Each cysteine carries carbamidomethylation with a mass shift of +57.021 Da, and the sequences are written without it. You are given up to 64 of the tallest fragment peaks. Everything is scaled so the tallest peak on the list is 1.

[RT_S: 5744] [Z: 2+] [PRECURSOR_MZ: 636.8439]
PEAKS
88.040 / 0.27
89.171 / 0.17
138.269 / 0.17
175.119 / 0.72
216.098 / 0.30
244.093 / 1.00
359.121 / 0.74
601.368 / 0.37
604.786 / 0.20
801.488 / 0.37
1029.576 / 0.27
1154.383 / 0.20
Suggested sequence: NEDLSLAELLR 0.99
Modifications: none
Elemental formula: C54H93N15O20
Calculated mass: 1271.6721 Da
Mass error: +0.9 ppm
Explained intensity: 79%
Observed mass: 1271.673 Da
Order taken from the database: N1-E2, S5-L6, A7-L10
Peaks accounted for: 175.119 [y1]; 601.368 [y5]; 801.488 [y7]; 244.093 [b2]; 359.121 [b3]; 216.098 [a2]; 88.040 [immonium D]

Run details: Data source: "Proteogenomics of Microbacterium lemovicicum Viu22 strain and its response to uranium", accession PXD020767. The origin of the sample is Microbacterium sp. LEw-1055. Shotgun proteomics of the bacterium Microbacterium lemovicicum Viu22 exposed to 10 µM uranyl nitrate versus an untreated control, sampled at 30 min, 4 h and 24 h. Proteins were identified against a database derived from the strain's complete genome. The sample: strain: Viu22. The proteins were cleaved with trypsin. Acquisition was done on Q Exactive HF.